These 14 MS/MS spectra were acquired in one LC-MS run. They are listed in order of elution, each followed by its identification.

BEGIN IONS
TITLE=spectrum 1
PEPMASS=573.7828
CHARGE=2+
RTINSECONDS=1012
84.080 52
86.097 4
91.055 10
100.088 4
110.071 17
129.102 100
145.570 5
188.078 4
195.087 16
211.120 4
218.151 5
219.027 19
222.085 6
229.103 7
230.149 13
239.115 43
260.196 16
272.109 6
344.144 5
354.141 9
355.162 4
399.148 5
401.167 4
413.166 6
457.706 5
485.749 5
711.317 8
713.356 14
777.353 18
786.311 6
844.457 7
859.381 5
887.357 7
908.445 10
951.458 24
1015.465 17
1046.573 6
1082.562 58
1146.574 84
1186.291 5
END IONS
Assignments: 260.196 [y2], 908.445 [y7], 239.115 [b2], 354.141 [b3], 786.311 [b6], 887.357 [b7], 1015.465 [b8], 951.458 [b8-CH4SO], 211.120 [a2], 84.080 [imm(K-NH3)], 86.097 [imm(L/I)], 110.071 [imm(H)]
Candidate: THDREM[+15.9949]TKL
Chance of being right: 0.99
Mods: oxidation on M6
Molecular formula: C46H79N15O17S
Calculated monoisotopic mass: 1145.5499 Da
Precursor error: +1.0 ppm

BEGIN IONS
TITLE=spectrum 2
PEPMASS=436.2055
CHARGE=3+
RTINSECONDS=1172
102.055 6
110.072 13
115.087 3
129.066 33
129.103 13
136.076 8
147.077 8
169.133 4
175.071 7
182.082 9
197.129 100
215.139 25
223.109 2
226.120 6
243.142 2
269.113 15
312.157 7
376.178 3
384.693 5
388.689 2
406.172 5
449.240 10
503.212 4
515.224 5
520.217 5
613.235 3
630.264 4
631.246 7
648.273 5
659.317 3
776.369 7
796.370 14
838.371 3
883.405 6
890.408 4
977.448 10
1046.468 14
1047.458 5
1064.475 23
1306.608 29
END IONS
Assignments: 182.082 [y1], 269.113 [y2], 406.172 [y3], 520.217 [y4], 648.273 [y5], 776.369 [y6], 388.689 [y6^2+], 890.408 [y7], 977.448 [y8], 1064.475 [y9], 630.264 [y5-H2O], 631.246 [y5-NH3], 1046.468 [y9-H2O], 1047.458 [y9-NH3], 312.157 [b3-H2O], 102.055 [a1], 215.139 [a2], 1306.608 [precursor], 110.072 [imm(H)], 136.076 [imm(Y)]
Candidate: EISSNKQNHSY
Chance of being right: 0.99
Mods: none
Molecular formula: C54H83N17O21
Calculated monoisotopic mass: 1305.5949 Da
Precursor error: -0.2 ppm

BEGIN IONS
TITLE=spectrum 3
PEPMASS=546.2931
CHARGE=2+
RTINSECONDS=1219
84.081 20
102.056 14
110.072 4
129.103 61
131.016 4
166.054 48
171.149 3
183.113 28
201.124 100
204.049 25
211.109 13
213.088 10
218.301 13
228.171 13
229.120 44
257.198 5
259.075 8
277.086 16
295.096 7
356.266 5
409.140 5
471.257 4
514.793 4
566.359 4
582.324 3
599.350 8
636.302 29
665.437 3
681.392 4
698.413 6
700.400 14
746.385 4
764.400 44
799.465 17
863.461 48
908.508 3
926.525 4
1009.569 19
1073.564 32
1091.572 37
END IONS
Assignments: 166.054 [y1], 295.096 [y2], 409.140 [y3], 636.302 [y5], 764.400 [y6], 863.461 [y7], 229.120 [b2], 926.525 [b8], 277.086 [y2-H2O], 700.400 [y6-CH4SO], 746.385 [y6-H2O], 799.465 [y7-CH4SO], 211.109 [b2-H2O], 566.359 [b5-H2O], 665.437 [b6-H2O], 102.056 [a1], 201.124 [a2], 1091.572 [precursor], 228.171 [internal-VK], 257.198 [internal-KK], 356.266 [internal-VKK], 471.257 [internal-KVNE], 84.081 [imm(K-NH3)]
Candidate: EVVKKVNEM[+15.9949]
Chance of being right: 0.99
Mods: oxidation on M9
Molecular formula: C46H82N12O16S
Calculated monoisotopic mass: 1090.5692 Da
Precursor error: +2.2 ppm

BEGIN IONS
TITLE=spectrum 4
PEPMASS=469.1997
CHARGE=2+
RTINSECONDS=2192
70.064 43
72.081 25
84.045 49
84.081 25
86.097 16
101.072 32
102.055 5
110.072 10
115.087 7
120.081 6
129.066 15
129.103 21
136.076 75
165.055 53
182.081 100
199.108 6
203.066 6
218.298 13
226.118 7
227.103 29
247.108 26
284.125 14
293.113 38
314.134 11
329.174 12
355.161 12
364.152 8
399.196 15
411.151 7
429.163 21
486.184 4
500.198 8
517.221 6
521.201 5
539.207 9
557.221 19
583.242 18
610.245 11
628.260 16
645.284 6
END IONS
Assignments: 182.081 [y1], 583.242 [y5], 129.066 [b2], 226.118 [b3], 355.161 [b4], 557.221 [b6], 628.260 [b7], 293.113 [y2-NH3], 364.152 [y3-NH3], 539.207 [b6-H2O], 610.245 [b7-H2O], 101.072 [a2], 199.108 [internal-PE-CO], 203.066 [internal-SD], 227.103 [internal-PE], 284.125 [internal-GPE], 314.134 [internal-PES], 429.163 [internal-PESD], 500.198 [internal-PESDA], 70.064 [imm(P)], 84.045 [imm(E-H2O)], 102.055 [imm(E)], 136.076 [imm(Y)]
Candidate: AGPESDAQY
Chance of being right: 0.99
Mods: none
Molecular formula: C39H56N10O17
Calculated monoisotopic mass: 936.3825 Da
Precursor error: +2.5 ppm

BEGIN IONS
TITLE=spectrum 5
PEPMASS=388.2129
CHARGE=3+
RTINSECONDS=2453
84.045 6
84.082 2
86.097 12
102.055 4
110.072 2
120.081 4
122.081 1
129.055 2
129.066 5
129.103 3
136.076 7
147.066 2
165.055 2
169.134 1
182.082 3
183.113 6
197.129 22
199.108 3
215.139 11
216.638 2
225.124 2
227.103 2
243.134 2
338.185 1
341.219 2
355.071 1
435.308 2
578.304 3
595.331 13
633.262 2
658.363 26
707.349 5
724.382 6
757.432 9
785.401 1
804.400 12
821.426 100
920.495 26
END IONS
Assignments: 182.082 [y1], 338.185 [y2], 595.331 [y4], 724.382 [y5], 821.426 [y6], 920.495 [y7], 243.134 [b2], 578.304 [y4-NH3], 707.349 [y5-NH3], 804.400 [y6-NH3], 225.124 [b2-H2O], 102.055 [a1], 215.139 [a2], 169.134 [internal-VP-CO], 197.129 [internal-VP], 199.108 [internal-PE-CO], 227.103 [internal-PE], 84.045 [imm(E-H2O)], 86.097 [imm(L/I)], 136.076 [imm(Y)]
Candidate: EIVPETRRY
Chance of being right: 0.99
Mods: none
Molecular formula: C51H83N15O16
Calculated monoisotopic mass: 1161.6142 Da
Precursor error: +2.3 ppm

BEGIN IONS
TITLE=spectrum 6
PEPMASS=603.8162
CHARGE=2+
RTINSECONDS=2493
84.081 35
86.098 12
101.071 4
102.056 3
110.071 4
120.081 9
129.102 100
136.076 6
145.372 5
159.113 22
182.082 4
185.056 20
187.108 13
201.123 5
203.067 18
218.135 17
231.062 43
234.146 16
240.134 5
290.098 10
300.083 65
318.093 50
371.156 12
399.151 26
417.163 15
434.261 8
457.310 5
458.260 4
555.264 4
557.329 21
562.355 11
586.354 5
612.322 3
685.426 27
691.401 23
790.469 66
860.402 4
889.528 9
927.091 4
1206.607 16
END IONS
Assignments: 234.146 [y2], 434.261 [y4], 562.355 [y5], 691.401 [y6], 790.469 [y7], 231.062 [b2], 318.093 [b3], 417.163 [b4], 860.402 [b8], 300.083 [b3-H2O], 399.151 [b4-H2O], 203.067 [a2], 290.098 [a3], 159.113 [internal-SV-CO], 187.108 [internal-SV], 201.123 [internal-SL], 458.260 [internal-EKSL], 84.081 [imm(K-NH3)], 86.098 [imm(L/I)], 102.056 [imm(E)]
Candidate: DDSVVEKSLKS
Chance of being right: 0.99
Mods: none
Molecular formula: C50H87N13O21
Calculated monoisotopic mass: 1205.6139 Da
Precursor error: +3.2 ppm

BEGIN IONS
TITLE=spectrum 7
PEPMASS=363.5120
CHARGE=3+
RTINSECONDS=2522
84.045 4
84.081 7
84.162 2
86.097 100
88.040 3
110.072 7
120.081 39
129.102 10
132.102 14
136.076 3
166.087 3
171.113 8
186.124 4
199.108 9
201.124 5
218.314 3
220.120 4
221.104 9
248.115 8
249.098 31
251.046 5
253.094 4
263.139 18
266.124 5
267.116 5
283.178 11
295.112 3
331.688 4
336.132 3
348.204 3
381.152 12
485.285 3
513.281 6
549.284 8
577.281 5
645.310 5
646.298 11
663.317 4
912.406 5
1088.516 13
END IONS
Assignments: 132.102 [y1], 266.124 [b2], 381.152 [b3], 663.317 [b6], 248.115 [b2-H2O], 249.098 [b2-NH3], 645.310 [b6-H2O], 646.298 [b6-NH3], 1088.516 [precursor], 186.124 [internal-GK], 253.094 [internal-HD], 267.116 [internal-M[+15.9949]F-CO], 283.178 [internal-PGK], 295.112 [internal-M[+15.9949]F], 577.281 [internal-PGKM[+15.9949]F], 84.045 [imm(Q-NH3)], 84.081 [imm(K-NH3)], 86.097 [imm(L/I)], 88.040 [imm(D)], 110.072 [imm(H)], 120.081 [imm(F)]
Candidate: QHDPGKM[+15.9949]FI
Chance of being right: 0.99
Mods: oxidation on M7
Molecular formula: C48H73N13O14S
Calculated monoisotopic mass: 1087.5121 Da
Precursor error: +1.9 ppm

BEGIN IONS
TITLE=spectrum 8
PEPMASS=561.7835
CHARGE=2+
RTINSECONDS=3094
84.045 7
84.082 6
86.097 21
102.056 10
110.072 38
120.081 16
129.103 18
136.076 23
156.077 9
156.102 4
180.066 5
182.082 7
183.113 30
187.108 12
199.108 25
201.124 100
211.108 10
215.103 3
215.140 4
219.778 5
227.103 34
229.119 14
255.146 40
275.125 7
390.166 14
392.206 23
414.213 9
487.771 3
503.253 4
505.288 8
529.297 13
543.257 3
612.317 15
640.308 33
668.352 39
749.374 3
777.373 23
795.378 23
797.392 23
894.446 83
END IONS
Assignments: 255.146 [y2], 392.206 [y3], 505.288 [y4], 668.352 [y5], 797.392 [y6], 894.446 [y7], 229.119 [b2], 211.108 [b2-H2O], 102.056 [a1], 201.124 [a2], 199.108 [internal-PE-CO], 227.103 [internal-PE], 275.125 [internal-HH], 390.166 [internal-PEY], 414.213 [internal-YLH], 503.253 [internal-PEYL], 543.257 [internal-EYLH], 640.308 [internal-PEYLH], 777.373 [internal-PEYLHH], 84.045 [imm(E-H2O)], 86.097 [imm(L/I)], 110.072 [imm(H)], 136.076 [imm(Y)]
Candidate: EVPEYLHHV
Chance of being right: 0.99
Mods: none
Molecular formula: C52H75N13O15
Calculated monoisotopic mass: 1121.5506 Da
Precursor error: +1.7 ppm

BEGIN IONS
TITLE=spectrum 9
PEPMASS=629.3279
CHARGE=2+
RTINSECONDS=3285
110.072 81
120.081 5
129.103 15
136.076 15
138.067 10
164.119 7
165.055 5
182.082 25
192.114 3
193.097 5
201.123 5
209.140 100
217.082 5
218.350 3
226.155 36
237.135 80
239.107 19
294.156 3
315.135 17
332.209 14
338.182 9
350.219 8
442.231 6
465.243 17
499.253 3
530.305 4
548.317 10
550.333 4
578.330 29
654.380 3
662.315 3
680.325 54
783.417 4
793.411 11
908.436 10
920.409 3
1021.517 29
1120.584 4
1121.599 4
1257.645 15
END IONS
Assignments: 182.082 [y1], 239.107 [y2], 680.325 [y6], 793.411 [y7], 908.436 [y8], 1021.517 [y9], 1120.584 [y10], 237.135 [b2], 350.219 [b3], 465.243 [b4], 578.330 [b5], 662.315 [y6-H2O], 332.209 [b3-H2O], 209.140 [a2], 550.333 [a5], 1257.645 [precursor], 217.082 [internal-SE], 226.155 [internal-PK], 442.231 [internal-PKSE], 499.253 [internal-PKSEG], 110.072 [imm(H)], 136.076 [imm(Y)]
Candidate: HVIDLPKSEGY
Chance of being right: 0.99
Mods: none
Molecular formula: C57H88N14O18
Calculated monoisotopic mass: 1256.6401 Da
Precursor error: +0.9 ppm

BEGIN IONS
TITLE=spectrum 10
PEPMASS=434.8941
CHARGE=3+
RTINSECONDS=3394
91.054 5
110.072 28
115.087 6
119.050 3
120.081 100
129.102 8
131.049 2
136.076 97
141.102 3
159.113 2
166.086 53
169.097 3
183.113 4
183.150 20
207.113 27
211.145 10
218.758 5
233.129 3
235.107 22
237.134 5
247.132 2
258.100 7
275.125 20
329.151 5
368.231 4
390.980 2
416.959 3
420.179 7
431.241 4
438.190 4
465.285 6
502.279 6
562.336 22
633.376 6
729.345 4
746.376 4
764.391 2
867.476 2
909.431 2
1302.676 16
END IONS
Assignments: 166.086 [y1], 329.151 [y2], 275.125 [b2], 438.190 [b3], 764.391 [b6], 420.179 [b3-H2O], 746.376 [b6-H2O], 247.132 [a2], 1302.676 [precursor], 183.150 [internal-PL-CO], 211.145 [internal-PL], 110.072 [imm(H)], 120.081 [imm(F)], 136.076 [imm(Y)]
Candidate: HHYKPTPLYF
Chance of being right: 0.99
Mods: none
Molecular formula: C65H87N15O14
Calculated monoisotopic mass: 1301.6557 Da
Precursor error: +3.7 ppm

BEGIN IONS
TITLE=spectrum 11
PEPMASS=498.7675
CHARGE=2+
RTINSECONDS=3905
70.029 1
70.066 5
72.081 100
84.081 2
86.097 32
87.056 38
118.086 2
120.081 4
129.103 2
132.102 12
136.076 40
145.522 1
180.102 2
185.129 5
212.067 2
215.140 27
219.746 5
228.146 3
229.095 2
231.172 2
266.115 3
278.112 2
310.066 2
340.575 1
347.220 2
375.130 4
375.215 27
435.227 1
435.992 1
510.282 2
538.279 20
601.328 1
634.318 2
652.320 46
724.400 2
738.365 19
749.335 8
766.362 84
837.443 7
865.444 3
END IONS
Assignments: 132.102 [y1], 231.172 [y2], 228.146 [b2], 375.215 [b3], 538.279 [b4], 652.320 [b5], 766.362 [b6], 865.444 [b7], 634.318 [b5-H2O], 749.335 [b6-NH3], 347.220 [a3], 510.282 [a4], 738.365 [a6], 837.443 [a7], 229.095 [internal-NN], 278.112 [internal-YN], 72.081 [imm(V)], 86.097 [imm(L/I)], 87.056 [imm(N)], 120.081 [imm(F)], 136.076 [imm(Y)]
Candidate: RAFYNNVL
Chance of being right: 0.99
Mods: none
Molecular formula: C46H69N13O12
Calculated monoisotopic mass: 995.5189 Da
Precursor error: +1.6 ppm

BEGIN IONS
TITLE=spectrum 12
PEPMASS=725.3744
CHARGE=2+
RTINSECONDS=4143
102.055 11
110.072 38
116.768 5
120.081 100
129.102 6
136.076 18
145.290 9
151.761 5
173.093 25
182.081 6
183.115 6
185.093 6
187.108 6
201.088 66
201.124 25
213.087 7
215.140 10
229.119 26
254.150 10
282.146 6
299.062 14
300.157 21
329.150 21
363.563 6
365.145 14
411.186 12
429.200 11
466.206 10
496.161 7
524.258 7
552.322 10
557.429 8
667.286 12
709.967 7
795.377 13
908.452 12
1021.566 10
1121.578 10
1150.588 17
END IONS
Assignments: 182.081 [y1], 329.150 [y2], 466.206 [y3], 667.286 [y5], 795.377 [y6], 908.452 [y7], 1021.566 [y8], 1150.588 [y9], 201.088 [b2], 300.157 [b3], 429.200 [b4], 1121.578 [b10], 282.146 [b3-H2O], 411.186 [b4-H2O], 102.055 [a1], 173.093 [a2], 201.124 [internal-VE-CO], 229.119 [internal-VE], 110.072 [imm(H)], 120.081 [imm(F)], 136.076 [imm(Y)]
Candidate: EAVELLKSNHFY
Chance of being right: 0.99
Mods: none
Molecular formula: C67H100N16O20
Calculated monoisotopic mass: 1448.7300 Da
Precursor error: +2.9 ppm

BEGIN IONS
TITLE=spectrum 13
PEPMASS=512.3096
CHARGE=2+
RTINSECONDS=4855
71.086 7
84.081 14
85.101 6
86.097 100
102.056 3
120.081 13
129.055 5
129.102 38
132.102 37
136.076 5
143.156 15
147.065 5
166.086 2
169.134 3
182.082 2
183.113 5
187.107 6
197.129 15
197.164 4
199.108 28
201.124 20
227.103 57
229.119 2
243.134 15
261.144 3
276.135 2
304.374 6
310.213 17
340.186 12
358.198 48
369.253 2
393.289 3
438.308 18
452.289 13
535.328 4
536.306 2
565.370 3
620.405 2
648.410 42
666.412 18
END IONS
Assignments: 132.102 [y1], 261.144 [y2], 358.198 [y3], 229.119 [b2], 666.412 [b6], 243.134 [y2-H2O], 340.186 [b3-NH3], 535.328 [b5-H2O], 536.306 [b5-NH3], 648.410 [b6-H2O], 102.056 [a1], 201.124 [a2], 169.134 [internal-PV-CO], 197.129 [internal-PV], 199.108 [internal-PE-CO], 227.103 [internal-PE], 310.213 [internal-PVL], 438.308 [internal-KPVL], 84.081 [imm(K-NH3)], 86.097 [imm(L/I)]
Candidate: EVKPVLPEL
Chance of being right: 0.99
Mods: none
Molecular formula: C48H82N10O14
Calculated monoisotopic mass: 1022.6012 Da
Precursor error: +3.4 ppm

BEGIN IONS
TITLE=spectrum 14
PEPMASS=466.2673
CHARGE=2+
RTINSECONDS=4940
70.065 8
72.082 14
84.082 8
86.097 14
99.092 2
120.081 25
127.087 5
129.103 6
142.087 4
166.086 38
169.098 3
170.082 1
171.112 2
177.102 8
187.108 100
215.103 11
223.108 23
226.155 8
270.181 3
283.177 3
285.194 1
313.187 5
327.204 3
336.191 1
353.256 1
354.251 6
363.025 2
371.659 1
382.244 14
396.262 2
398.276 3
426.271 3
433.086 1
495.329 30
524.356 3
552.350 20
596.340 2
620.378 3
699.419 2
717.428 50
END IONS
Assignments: 166.086 [y1], 223.108 [y2], 336.191 [y3], 620.378 [y6], 717.428 [y7], 215.103 [b2], 596.340 [b6], 187.108 [a2], 171.112 [internal-LG], 226.155 [internal-PK], 270.181 [internal-GVL], 283.177 [internal-PKG], 285.194 [internal-KGV], 327.204 [internal-GVLG], 382.244 [internal-VPKG], 398.276 [internal-KGVL], 495.329 [internal-PKGVL], 552.350 [internal-PKGVLG], 70.065 [imm(P)], 72.082 [imm(V)], 84.082 [imm(K-NH3)], 86.097 [imm(L/I)], 120.081 [imm(F)]
Candidate: DVPKGVLGF
Chance of being right: 0.99
Mods: none
Molecular formula: C44H70N10O12
Calculated monoisotopic mass: 930.5175 Da
Precursor error: +2.8 ppm

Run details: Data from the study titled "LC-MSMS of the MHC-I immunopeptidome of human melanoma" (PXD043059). The sample is from Homo sapiens. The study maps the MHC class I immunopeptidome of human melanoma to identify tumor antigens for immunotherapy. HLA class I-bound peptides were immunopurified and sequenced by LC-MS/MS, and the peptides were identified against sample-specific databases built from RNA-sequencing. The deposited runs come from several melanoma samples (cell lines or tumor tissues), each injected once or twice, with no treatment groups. Conditions of this sample: extract: MHC class I immunoprecipitated peptides. Protease digestion: not performed. The spectra were recorded on orbitrap.